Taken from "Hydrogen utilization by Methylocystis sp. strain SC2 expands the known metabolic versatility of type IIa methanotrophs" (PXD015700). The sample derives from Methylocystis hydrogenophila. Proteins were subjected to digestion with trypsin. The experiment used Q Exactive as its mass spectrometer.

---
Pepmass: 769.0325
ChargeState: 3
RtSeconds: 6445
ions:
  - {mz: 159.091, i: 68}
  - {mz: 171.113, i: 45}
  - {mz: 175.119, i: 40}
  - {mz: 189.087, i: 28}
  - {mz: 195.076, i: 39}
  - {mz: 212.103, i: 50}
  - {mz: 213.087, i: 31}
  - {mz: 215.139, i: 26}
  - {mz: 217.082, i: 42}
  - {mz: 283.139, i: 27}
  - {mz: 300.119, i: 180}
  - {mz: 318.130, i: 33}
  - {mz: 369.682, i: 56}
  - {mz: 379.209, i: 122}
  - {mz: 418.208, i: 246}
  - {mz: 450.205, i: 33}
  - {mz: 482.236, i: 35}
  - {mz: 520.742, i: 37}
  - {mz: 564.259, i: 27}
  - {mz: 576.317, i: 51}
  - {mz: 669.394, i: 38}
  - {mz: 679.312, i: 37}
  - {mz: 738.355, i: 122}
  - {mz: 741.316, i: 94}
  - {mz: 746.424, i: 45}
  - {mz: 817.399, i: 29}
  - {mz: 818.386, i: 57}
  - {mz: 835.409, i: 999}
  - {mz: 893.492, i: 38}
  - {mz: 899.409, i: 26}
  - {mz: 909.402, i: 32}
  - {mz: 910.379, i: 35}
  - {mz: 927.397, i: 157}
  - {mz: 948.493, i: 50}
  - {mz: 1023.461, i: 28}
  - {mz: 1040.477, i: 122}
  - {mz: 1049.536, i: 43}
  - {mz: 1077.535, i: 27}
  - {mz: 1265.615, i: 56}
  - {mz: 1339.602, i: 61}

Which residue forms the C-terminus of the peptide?
Residue: arginine (R).

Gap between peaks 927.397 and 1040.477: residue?
The gap is 113.080, which matches leucine or isoleucine (L/I), residue mass 113.084.

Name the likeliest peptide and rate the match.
{"NPAAQSGDWISETLPPFDFGR": 0.99}

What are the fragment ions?
835.41 y7
418.21 y7(2+)
300.12 internal-SET-H2O
927.40 b9
1040.48 b10
379.21 y3
738.36 y6
741.32 b8
159.09 imm(W)
1339.60 b13-H2O
818.39 y7-NH3
369.68 y6(2+)
1265.62 y11
212.10 b2
948.49 y8
1049.54 y9
217.08 internal-SE
175.12 y1
195.08 b2-NH3
482.24 b5
318.13 internal-SET
817.40 y7-H2O
1023.46 b10-NH3
189.09 internal-SE-CO
283.14 b3
215.14 internal-TL

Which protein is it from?
Transcription termination/antitermination protein NusA (nusA, A0ABX6EI30, Methylocystis rosea), residues 89 to 109.

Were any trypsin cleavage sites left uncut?
Missed cleavages: none.

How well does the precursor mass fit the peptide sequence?
The calculated m/z is 769.0343, so the error is -2.4 ppm.